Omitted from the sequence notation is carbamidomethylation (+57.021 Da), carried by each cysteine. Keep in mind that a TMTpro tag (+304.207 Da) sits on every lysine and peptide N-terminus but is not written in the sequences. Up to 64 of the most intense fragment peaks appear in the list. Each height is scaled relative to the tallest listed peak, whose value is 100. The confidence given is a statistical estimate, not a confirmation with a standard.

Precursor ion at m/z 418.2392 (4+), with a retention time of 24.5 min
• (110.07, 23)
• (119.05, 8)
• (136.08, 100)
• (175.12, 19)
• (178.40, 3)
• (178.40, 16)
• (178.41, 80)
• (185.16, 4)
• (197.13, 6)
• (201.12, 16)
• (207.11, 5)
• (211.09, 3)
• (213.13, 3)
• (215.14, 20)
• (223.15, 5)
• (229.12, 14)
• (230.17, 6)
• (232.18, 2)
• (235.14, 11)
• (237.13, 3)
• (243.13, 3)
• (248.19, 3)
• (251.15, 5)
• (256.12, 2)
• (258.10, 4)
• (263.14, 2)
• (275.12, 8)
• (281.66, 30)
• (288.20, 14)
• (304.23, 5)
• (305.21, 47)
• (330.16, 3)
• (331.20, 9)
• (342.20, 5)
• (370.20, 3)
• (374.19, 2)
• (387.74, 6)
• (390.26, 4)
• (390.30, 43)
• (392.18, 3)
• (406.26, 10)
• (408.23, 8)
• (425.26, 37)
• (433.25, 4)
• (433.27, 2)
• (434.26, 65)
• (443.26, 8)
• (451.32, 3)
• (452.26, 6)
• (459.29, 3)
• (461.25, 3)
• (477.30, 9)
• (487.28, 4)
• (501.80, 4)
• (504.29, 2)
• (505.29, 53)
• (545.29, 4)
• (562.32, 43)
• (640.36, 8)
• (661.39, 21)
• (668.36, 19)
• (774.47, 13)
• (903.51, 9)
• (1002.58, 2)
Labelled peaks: 175.12 y1+, 288.20 y2+, 425.26 y3+, 213.13 y3++, 562.32 y4+, 281.66 y4++, 661.39 y5+, 331.20 y5++, 774.47 y6+, 387.74 y6++, 903.51 y7+, 452.26 y7++, 1002.58 y8+, 501.80 y8++, 434.26 b1+, 505.29 b2+, 668.36 b3+, 408.23 y3-NH3+, 545.29 y4-NH3+, 443.26 y7-H2O++, 487.28 b2-H2O+, 406.26 a1+, 477.30 a2+, 640.36 a3+, 201.12 int VE-CO, 215.14 int EL-CO, 223.15 int HI-CO, 229.12 int VE, 235.14 int YV-CO, 237.13 int VH, 243.13 int EL, 251.15 int HI, 263.14 int YV, 275.12 int HH, 342.20 int VEL, 374.19 int VHH, 392.18 int YVE, 110.07 imm(H), 136.08 imm(Y), 305.21 whole tag
Putative peptide: EAYVELVHHIR, firm
Theoretical neutral mass: 1668.9272 Da | Precursor mass error: +0.3 ppm | Bond coverage: 10 of 10 | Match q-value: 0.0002 | Protein's organism: Homo sapiens | Observed mass: 1668.928 Da | Order taken from the database: none

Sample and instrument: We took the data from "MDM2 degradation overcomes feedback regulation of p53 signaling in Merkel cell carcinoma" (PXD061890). The sample is from Homo sapiens. Proteolytic enzyme: trypsin. MS instrument: Orbitrap Fusion Lumos | fragmentation: HCD.